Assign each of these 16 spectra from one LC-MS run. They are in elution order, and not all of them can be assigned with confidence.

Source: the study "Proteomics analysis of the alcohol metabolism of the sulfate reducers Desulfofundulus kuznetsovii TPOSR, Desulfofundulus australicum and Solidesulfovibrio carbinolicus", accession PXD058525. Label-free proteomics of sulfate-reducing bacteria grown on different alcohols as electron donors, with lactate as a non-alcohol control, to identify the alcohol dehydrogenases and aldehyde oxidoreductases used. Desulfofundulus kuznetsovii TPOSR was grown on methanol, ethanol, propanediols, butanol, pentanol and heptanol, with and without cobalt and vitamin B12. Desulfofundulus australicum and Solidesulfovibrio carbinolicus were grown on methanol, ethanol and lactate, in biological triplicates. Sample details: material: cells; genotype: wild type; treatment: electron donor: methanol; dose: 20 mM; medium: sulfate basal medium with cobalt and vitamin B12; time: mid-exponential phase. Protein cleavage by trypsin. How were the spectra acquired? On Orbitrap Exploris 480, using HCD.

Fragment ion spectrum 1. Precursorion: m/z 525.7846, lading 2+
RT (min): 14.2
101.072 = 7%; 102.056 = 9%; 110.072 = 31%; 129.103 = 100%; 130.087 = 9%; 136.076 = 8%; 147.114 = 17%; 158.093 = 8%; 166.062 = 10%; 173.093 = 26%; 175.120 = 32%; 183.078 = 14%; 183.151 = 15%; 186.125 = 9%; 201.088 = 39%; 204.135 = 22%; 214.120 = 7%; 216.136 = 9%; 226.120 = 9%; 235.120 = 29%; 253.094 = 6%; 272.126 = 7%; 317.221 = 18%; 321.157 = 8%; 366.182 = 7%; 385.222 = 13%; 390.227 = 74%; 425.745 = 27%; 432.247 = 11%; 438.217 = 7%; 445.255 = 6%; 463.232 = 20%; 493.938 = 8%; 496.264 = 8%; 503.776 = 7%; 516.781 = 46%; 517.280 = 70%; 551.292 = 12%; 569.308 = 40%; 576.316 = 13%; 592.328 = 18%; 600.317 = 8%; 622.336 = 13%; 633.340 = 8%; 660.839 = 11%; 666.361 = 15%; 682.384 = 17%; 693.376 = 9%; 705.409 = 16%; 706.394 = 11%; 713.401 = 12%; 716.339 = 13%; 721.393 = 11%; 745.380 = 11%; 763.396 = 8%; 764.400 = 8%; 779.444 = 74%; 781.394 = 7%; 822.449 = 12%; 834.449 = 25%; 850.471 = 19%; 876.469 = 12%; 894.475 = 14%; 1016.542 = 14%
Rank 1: EAAPLHDIGK
Match confidence: high, 99%
Annotation: 102.06 -> a1+, 110.07 -> immonium H, 129.10 -> y1-H2O+, 130.09 -> y1-NH3+, 147.11 -> y1+, 173.09 -> a2+, 183.08 -> b2-H2O+, 186.13 -> y2-H2O+, 201.09 -> b2+, 204.14 -> y2+, 253.09 -> HD internal, 272.13 -> b3+, 317.22 -> y3+, 366.18 -> LHD internal, 390.23 -> y7++, 425.75 -> y8++, 432.25 -> y4+, 463.23 -> PLHD internal, 516.78 -> precursor-H2O++, 551.29 -> y5-H2O+, 569.31 -> y5+, 576.32 -> PLHDI internal, 633.34 -> PLHDIG internal, 716.34 -> b7-H2O+, 779.44 -> y7+

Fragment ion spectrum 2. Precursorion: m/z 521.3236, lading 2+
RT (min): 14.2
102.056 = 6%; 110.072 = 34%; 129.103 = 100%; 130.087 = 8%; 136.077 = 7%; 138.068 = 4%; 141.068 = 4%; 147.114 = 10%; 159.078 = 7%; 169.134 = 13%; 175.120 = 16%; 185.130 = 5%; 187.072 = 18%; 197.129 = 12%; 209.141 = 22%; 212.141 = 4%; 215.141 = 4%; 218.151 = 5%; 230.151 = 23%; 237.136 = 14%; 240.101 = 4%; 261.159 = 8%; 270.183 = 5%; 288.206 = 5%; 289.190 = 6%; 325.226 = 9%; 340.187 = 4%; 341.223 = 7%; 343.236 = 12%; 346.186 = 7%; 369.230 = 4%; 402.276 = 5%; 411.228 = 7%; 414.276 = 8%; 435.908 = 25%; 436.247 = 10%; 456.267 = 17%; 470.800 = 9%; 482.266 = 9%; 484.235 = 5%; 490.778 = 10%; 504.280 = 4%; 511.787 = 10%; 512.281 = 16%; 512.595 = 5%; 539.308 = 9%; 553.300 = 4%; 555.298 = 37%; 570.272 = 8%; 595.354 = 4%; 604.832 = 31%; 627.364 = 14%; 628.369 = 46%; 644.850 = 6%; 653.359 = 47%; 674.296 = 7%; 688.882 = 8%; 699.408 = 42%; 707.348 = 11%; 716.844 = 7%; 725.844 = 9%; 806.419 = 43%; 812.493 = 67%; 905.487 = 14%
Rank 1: TKLAPELAAK
Match confidence: high, 99%
Annotation: 102.06 -> immonium E, 129.10 -> y1-H2O+, 130.09 -> y1-NH3+, 147.11 -> y1+, 212.14 -> b2-H2O+, 218.15 -> y2+, 230.15 -> b2+, 289.19 -> y3+, 325.23 -> b3-H2O+, 340.19 -> PEL internal, 343.24 -> b3+, 402.28 -> y4+, 411.23 -> LAPE internal, 414.28 -> b4+, 470.80 -> y9++, 482.27 -> PELAA internal, 628.37 -> y6+, 699.41 -> y7+, 812.49 -> y8+

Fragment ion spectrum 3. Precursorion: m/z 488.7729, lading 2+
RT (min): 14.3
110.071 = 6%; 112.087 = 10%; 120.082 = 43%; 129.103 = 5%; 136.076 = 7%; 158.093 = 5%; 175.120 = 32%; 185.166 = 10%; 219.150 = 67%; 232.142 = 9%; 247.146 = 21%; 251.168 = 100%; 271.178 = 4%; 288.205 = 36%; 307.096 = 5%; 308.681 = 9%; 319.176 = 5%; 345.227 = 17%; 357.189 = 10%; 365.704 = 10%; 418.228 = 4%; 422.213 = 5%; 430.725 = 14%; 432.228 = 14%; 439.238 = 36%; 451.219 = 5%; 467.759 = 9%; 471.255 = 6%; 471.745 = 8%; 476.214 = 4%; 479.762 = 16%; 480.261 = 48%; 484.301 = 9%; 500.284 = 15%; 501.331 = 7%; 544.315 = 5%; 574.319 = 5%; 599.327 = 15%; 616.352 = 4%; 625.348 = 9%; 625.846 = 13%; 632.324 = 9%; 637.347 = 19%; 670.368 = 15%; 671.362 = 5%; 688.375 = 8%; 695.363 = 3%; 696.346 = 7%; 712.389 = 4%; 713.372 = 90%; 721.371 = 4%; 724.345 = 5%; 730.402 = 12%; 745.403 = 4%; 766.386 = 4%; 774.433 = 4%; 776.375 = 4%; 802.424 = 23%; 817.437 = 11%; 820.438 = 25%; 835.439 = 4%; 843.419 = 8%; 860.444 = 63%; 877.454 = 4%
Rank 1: VFNDRLGR
Match confidence: high, 99%
Annotation: 112.09 -> immonium R-NH3, 120.08 -> immonium F, 158.09 -> y1-NH3+, 175.12 -> y1+, 219.15 -> a2+, 232.14 -> y2+, 247.15 -> b2+, 251.17 -> y4++, 308.68 -> y5++, 345.23 -> y3+, 357.19 -> y6-NH3++, 365.70 -> y6++, 430.73 -> y7-NH3++, 439.24 -> y7++, 476.21 -> b4+, 479.76 -> precursor-H2O++, 480.26 -> precursor-NH3++, 484.30 -> y4-NH3+, 501.33 -> y4+, 599.33 -> y5-NH3+, 616.35 -> y5+, 632.32 -> b5+, 712.39 -> y6-H2O+, 713.37 -> y6-NH3+, 730.40 -> y6+, 745.40 -> b6+, 774.43 -> a7+, 802.42 -> b7+, 860.44 -> y7-NH3+

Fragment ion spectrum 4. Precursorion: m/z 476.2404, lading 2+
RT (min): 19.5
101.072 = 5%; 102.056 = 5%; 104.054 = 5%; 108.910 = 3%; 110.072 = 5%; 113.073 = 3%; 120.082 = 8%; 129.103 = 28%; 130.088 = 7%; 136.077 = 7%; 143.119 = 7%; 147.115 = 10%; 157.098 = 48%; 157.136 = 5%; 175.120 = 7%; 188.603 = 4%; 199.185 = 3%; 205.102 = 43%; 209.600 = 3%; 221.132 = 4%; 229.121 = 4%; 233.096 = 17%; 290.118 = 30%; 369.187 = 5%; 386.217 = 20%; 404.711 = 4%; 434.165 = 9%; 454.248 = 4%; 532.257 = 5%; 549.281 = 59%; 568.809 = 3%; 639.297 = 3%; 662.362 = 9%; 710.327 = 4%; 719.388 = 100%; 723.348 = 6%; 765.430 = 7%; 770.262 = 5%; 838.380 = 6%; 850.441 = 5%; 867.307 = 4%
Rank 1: TMGIYGPGR
Match confidence: high, 99%
Annotation: 104.05 -> immonium M, 136.08 -> immonium Y, 175.12 -> y1+, 205.10 -> a2+, 233.10 -> b2+, 290.12 -> b3+, 369.19 -> y4-NH3+, 386.22 -> y4+, 532.26 -> y5-NH3+, 549.28 -> y5+, 662.36 -> y6+, 719.39 -> y7+

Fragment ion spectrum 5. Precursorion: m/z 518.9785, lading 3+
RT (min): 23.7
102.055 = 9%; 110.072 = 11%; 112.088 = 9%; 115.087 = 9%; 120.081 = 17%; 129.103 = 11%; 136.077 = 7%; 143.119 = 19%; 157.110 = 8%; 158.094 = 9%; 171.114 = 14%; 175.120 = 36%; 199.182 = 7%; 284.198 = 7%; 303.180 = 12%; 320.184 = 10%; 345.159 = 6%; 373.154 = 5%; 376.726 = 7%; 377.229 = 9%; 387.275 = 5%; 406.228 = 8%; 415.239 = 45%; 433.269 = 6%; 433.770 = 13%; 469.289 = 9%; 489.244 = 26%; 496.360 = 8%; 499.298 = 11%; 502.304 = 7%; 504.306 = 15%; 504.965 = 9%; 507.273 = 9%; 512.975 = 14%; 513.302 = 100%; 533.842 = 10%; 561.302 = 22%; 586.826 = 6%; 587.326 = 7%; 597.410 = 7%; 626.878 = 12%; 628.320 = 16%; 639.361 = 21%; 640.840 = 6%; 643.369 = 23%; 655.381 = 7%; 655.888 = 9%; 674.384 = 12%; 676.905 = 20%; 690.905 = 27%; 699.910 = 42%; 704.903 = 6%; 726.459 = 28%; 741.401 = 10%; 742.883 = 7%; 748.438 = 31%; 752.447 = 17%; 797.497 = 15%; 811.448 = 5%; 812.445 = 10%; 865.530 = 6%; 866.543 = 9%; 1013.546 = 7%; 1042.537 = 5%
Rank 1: RLLITEALRGEGAR
Match confidence: high, 99%
Annotation: 102.06 -> immonium E, 112.09 -> immonium R-NH3, 157.11 -> y1-H2O+, 158.09 -> y1-NH3+, 175.12 -> y1+, 303.18 -> y3+, 406.23 -> y8-H2O++, 415.24 -> y8++, 489.24 -> y5+, 496.36 -> b4+, 512.98 -> precursor-H2O+++, 513.30 -> precursor-NH3+++, 533.84 -> b9++, 586.83 -> y11++, 587.33 -> y11++ isotope, 597.41 -> b5+, 626.88 -> b11++, 628.32 -> y6-NH3+, 643.37 -> y12++, 655.38 -> b12++, 655.89 -> b12++ isotope, 690.91 -> b13++, 699.91 -> y13++, 726.46 -> b6+, 741.40 -> y7-NH3+, 797.50 -> b7+, 812.45 -> y8-NH3+, 1042.54 -> y10-NH3+
Likely co-fragmented peptide: VAILHDIVR (2+), giving 171.11 -> b2+, 284.20 -> b3+, 387.28 -> y3+, 502.30 -> y4+, 639.36 -> y5+, 752.45 -> y6+, 865.53 -> y7+

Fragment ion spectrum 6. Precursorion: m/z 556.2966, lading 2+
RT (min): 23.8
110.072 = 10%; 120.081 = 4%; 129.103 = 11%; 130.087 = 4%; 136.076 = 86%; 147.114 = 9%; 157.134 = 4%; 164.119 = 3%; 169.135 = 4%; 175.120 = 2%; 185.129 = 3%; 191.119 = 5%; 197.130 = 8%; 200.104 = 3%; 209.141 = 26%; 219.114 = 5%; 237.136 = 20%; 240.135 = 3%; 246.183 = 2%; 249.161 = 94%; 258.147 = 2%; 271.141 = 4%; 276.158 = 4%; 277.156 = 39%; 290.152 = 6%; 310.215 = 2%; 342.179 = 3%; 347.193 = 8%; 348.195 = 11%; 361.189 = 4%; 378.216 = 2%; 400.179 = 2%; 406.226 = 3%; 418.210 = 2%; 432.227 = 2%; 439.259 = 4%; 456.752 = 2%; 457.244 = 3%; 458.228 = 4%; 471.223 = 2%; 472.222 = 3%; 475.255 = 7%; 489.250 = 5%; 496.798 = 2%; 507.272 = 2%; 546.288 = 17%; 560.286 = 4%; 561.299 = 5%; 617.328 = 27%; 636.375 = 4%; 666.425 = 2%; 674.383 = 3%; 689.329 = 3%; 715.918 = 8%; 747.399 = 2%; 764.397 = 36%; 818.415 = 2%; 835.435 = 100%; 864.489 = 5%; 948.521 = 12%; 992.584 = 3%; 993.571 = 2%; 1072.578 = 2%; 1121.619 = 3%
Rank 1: YLAFAAQAEK
Match confidence: high, 99%
Annotation: 120.08 -> immonium F, 129.10 -> y1-H2O+, 130.09 -> y1-NH3+, 136.08 -> immonium Y, 147.11 -> y1+, 157.13 -> LA-CO internal, 185.13 -> LA internal, 191.12 -> AF-CO internal, 200.10 -> AQ internal, 219.11 -> AF internal, 249.16 -> a2+, 258.15 -> y2-H2O+, 271.14 -> AAQ internal, 276.16 -> y2+, 277.16 -> b2+, 290.15 -> AFA internal, 342.18 -> AAQA internal, 347.19 -> y3+, 348.20 -> b3+, 361.19 -> AFAA internal, 418.21 -> FAAQ internal, 457.24 -> y4-H2O+, 458.23 -> y4-NH3+, 475.26 -> y4+, 546.29 -> y5+, 617.33 -> y6+, 764.40 -> y7+, 818.42 -> b8-H2O+, 835.44 -> y8+, 948.52 -> y9+
Likely co-fragmented peptide: HVPVIEKVEGGYLVK (3+), giving 237.14 -> b2+, 246.18 -> y2+, 636.38 -> y6+, 864.49 -> y8+, 992.58 -> y9+, 1121.62 -> y10+

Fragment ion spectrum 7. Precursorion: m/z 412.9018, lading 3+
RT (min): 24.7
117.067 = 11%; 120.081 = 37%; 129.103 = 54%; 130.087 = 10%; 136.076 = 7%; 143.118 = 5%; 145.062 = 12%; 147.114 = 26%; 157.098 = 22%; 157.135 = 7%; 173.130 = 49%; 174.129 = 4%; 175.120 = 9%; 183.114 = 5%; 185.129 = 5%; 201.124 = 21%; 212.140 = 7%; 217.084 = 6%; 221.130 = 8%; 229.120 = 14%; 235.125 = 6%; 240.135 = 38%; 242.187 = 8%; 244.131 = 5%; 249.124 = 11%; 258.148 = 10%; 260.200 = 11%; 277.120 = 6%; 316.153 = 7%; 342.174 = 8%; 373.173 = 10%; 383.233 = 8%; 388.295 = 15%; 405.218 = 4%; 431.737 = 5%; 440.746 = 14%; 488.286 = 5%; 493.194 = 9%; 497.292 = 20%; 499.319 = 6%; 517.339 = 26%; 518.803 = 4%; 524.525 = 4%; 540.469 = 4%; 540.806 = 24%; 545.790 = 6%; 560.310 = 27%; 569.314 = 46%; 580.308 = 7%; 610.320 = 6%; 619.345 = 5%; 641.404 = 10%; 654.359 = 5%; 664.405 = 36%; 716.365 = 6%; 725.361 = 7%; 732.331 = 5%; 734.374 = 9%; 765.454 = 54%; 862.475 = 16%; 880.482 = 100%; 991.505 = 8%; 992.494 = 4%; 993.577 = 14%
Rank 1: VGSLDTFEKLK
Match confidence: high, 99%
Annotation: 117.07 -> GS-CO internal, 120.08 -> immonium F, 129.10 -> a2+, 130.09 -> y1-NH3+, 145.06 -> GS internal, 147.11 -> y1+, 157.10 -> b2+, 173.13 -> SL-CO internal, 183.11 -> SL-H2O internal, 201.12 -> SL internal, 217.08 -> DT internal, 221.13 -> TF-CO internal, 229.12 -> LD internal, 240.14 -> EK-H2O internal, 242.19 -> y2-H2O+, 244.13 -> b3+, 249.12 -> TF internal, 258.15 -> EK internal, 260.20 -> y2+, 277.12 -> FE internal, 316.15 -> SLD internal, 373.17 -> GSLD internal, 383.23 -> y6++, 388.30 -> y3+, 405.22 -> FEK internal, 431.74 -> y7-H2O++, 440.75 -> y7++, 488.29 -> y8-H2O++, 493.19 -> DTFE internal, 497.29 -> y8++, 499.32 -> y4-H2O+, 517.34 -> y4+, 540.81 -> y9++, 545.79 -> b10++, 560.31 -> y10-H2O++, 569.31 -> y10++, 664.41 -> y5+, 765.45 -> y6+, 862.48 -> y7-H2O+, 880.48 -> y7+, 993.58 -> y8+

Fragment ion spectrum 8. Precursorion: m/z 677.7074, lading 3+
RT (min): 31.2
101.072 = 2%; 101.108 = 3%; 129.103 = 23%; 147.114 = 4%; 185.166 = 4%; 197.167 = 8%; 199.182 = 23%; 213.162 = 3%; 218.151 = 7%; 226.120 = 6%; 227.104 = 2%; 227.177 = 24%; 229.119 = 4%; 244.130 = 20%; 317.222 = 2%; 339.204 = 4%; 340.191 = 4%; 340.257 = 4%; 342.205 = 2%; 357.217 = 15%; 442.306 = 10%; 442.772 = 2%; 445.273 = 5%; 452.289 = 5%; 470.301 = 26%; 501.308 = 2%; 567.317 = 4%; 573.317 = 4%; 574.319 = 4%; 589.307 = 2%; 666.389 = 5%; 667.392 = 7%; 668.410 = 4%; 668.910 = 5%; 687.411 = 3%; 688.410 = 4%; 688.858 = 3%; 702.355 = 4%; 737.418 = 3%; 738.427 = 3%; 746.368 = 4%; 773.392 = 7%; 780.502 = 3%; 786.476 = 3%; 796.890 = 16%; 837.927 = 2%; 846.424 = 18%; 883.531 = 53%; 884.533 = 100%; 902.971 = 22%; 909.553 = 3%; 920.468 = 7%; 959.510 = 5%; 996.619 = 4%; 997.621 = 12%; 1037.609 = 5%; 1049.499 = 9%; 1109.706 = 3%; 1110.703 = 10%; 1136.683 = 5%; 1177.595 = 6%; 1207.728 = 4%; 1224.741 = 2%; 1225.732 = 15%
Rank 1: ILIVTDAQKEFAEQAQAR
Match confidence: high, 99%
Annotation: 101.07 -> immonium Q, 101.11 -> immonium K, 199.18 -> a2+, 227.18 -> b2+, 340.26 -> b3+, 573.32 -> y5+, 589.31 -> y10++, 688.86 -> y12++, 702.36 -> y6+, 746.37 -> y13++, 773.39 -> y7+, 796.89 -> y14++, 837.93 -> y15-NH3++, 846.42 -> y15++, 902.97 -> y16++, 920.47 -> y8+, 959.51 -> y17++, 1049.50 -> y9+, 1177.60 -> y10+

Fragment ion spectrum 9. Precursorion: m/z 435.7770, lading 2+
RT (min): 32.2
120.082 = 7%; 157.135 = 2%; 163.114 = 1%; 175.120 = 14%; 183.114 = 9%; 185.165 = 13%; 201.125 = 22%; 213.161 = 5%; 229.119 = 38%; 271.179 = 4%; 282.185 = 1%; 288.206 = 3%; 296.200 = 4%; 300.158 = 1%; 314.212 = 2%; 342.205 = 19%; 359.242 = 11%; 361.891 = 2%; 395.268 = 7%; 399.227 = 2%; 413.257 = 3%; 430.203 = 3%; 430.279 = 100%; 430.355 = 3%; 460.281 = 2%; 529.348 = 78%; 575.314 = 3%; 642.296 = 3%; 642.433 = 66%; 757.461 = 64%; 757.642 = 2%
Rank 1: LDLVAALR
Match confidence: high, 99%
Annotation: 175.12 -> y1+, 185.17 -> LV-CO internal, 201.13 -> a2+, 213.16 -> LV internal, 229.12 -> b2+, 271.18 -> y2-NH3+, 288.21 -> y2+, 314.21 -> a3+, 342.21 -> b3+, 359.24 -> y3+, 399.23 -> DLVA internal, 413.26 -> y4-NH3+, 430.28 -> y4+, 529.35 -> y5+, 642.43 -> y6+, 757.46 -> y7+

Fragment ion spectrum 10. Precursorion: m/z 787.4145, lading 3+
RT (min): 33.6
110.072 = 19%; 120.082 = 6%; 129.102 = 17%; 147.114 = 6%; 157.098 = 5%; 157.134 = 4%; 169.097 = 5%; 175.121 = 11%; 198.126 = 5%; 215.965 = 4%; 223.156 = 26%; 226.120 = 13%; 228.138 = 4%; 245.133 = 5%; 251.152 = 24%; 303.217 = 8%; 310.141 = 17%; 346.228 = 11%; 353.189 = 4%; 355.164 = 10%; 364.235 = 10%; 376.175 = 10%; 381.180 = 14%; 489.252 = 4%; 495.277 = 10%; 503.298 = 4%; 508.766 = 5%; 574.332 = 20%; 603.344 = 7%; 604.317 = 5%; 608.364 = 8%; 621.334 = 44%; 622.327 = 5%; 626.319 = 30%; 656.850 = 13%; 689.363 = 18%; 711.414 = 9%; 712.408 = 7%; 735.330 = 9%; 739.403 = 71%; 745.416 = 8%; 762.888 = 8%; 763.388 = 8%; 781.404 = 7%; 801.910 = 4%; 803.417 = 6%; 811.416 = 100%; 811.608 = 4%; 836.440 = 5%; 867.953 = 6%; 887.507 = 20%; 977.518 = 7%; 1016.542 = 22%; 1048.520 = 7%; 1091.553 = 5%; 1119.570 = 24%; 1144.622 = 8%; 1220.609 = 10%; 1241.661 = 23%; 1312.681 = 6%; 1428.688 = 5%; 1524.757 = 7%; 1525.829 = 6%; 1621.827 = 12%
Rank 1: HILMMLPPDAPQEVVDAAEKR
Match confidence: high, 99%
Annotation: 110.07 -> immonium H, 169.10 -> AP internal, 175.12 -> y1+, 198.13 -> PQ-CO internal, 223.16 -> a2+, 226.12 -> PQ internal, 245.13 -> LM internal, 251.15 -> b2+, 303.22 -> y2+, 310.14 -> PPD internal, 346.23 -> b3-H2O+, 355.16 -> PQE internal, 364.24 -> b3+, 376.18 -> LMM internal, 381.18 -> PPDA internal, 495.28 -> b4+, 503.30 -> y4+, 508.77 -> y9++, 574.33 -> y5+, 621.33 -> y11++, 626.32 -> b5+, 656.85 -> y12++, 689.36 -> y6+, 739.40 -> b6+, 762.89 -> y14++, 763.39 -> y14++ isotope, 781.40 -> precursor-H2O+++, 811.42 -> y15++, 836.44 -> b7+, 867.95 -> y16++, 887.51 -> y8+, 1016.54 -> y9+, 1048.52 -> b9+, 1119.57 -> b10+, 1144.62 -> y10+, 1241.66 -> y11+, 1312.68 -> y12+, 1524.76 -> y14+, 1621.83 -> y15+

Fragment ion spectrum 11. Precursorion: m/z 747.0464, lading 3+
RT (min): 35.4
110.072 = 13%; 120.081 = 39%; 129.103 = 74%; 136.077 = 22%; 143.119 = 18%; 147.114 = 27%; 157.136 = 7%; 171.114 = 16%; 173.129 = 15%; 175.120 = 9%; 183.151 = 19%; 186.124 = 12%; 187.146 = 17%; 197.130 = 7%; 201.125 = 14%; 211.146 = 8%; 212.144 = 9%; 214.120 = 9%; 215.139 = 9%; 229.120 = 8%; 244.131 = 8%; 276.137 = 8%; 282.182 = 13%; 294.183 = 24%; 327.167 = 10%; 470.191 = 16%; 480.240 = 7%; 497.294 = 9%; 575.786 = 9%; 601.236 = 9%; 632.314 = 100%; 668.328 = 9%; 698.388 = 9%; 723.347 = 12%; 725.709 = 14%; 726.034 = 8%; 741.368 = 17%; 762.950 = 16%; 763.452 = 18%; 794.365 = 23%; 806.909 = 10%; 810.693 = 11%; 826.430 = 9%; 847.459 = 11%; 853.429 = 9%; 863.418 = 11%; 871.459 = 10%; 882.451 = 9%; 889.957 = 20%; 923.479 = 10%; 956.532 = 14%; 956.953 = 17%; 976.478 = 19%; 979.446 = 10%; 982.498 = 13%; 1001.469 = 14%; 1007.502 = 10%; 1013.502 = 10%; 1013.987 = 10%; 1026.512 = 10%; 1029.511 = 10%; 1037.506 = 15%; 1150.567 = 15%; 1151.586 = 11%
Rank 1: M[Oxidation]KTVNWEAIIDKAGADADFK
Match confidence: fairly high, 90%
Annotation: 120.08 -> immonium F, 129.10 -> y1-H2O+, 147.11 -> y1+, 276.14 -> b2+, 294.18 -> y2+, 480.24 -> y4+, 575.79 -> y11++, 725.71 -> precursor-CH4SO+++, 741.37 -> precursor-NH3+++, 794.37 -> y8+, 882.45 -> y16++, 982.50 -> y18++, 1037.51 -> y10+, 1150.57 -> y11+

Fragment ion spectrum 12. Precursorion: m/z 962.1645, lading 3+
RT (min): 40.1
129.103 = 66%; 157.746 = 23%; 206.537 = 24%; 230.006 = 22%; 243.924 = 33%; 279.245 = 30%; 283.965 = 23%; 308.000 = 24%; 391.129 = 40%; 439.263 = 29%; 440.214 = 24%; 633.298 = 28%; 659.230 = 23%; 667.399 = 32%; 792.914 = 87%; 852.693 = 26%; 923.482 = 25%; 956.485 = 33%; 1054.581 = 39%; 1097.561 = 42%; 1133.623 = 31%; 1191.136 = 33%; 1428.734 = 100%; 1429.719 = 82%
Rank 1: GADM[Oxidation]LDGTPLLDIKPYAPAFDAPAGPVR
Match confidence: fairly high, 90%
Annotation: 391.13 -> b4+, 440.21 -> b5-CH4SO+, 667.40 -> y7+, 956.49 -> precursor-NH3+++, 1054.58 -> y20++, 1133.62 -> y22++, 1191.14 -> y23++, 1428.73 -> y14+

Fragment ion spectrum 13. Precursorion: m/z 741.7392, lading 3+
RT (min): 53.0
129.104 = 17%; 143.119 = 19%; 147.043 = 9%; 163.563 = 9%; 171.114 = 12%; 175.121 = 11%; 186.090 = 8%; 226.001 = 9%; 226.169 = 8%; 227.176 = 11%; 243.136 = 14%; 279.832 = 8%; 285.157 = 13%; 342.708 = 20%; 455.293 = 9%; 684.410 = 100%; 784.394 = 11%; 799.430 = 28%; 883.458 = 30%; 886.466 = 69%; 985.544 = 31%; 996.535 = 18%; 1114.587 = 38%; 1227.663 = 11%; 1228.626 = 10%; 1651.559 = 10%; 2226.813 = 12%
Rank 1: GLNAEEVAVLLEVSDPALLDR
Match confidence: high, 99%
Annotation: 143.12 -> a2+, 171.11 -> b2+, 175.12 -> y1+, 186.09 -> NA internal, 227.18 -> LL internal, 243.14 -> LE internal, 285.16 -> b3+, 342.71 -> y6++, 684.41 -> y6+, 784.39 -> b8+, 799.43 -> y7+, 883.46 -> b9+, 886.47 -> y8+, 985.54 -> y9+, 996.54 -> b10+, 1114.59 -> y10+, 1227.66 -> y11+

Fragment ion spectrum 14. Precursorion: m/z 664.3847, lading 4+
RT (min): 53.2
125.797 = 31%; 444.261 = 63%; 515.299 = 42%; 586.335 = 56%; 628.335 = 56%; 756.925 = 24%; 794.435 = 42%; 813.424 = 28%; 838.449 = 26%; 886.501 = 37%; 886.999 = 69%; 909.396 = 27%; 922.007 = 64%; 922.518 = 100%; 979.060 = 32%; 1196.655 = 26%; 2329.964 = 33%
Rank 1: LRLPDEAATLELGHALAAILAAPATR
Match confidence: low, 60%
Other candidates: something unlisted [low, 40%]
Annotation: 444.26 -> y4+, 515.30 -> y5+, 586.34 -> y6+, 794.44 -> b15++, 886.50 -> b17++, 887.00 -> b17++ isotope, 922.01 -> b18++

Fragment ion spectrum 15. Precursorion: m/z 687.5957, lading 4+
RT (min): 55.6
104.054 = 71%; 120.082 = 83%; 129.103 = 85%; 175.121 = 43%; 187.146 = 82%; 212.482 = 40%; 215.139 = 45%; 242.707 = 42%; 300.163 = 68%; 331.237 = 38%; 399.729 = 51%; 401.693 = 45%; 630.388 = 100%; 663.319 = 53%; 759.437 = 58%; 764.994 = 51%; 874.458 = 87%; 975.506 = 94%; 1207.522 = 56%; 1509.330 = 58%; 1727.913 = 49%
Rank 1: TIVHDLFANTETVEAMTDEALDALK
Match confidence: fairly high, 90%
Annotation: 104.05 -> immonium M, 120.08 -> immonium F, 129.10 -> y1-H2O+, 187.15 -> a2+, 215.14 -> b2+, 331.24 -> y3+, 630.39 -> y6+, 759.44 -> y7+, 874.46 -> y8+, 975.51 -> y9+

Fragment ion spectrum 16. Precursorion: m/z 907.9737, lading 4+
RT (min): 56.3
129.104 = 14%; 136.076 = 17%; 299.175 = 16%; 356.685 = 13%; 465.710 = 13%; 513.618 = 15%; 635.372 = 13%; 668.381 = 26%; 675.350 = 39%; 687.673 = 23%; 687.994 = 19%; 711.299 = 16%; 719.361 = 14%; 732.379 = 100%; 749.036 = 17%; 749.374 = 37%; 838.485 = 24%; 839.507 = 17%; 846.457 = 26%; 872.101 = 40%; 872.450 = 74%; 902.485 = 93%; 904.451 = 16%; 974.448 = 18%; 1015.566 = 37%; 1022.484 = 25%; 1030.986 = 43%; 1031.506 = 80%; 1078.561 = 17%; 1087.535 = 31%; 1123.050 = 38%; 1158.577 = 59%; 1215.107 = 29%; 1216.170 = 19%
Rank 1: ELDDTHPDPEIAKLEDELLAAINALGIGPM[Oxidation]GLGGK
Match confidence: fairly high, 90%
Annotation: 129.10 -> y1-H2O+, 299.18 -> AIN internal, 675.35 -> y7+, 687.67 -> b18+++, 711.30 -> b6+, 732.38 -> y8+, 749.04 -> b20+++, 749.37 -> b20+++ isotope, 838.49 -> y10-CH4SO+, 872.10 -> b24+++, 902.49 -> y10+, 974.45 -> b17++, 1015.57 -> y11+, 1022.48 -> b18-NH3++, 1030.99 -> b18++, 1087.54 -> b19++, 1123.05 -> b20++, 1158.58 -> b21++, 1215.11 -> b22++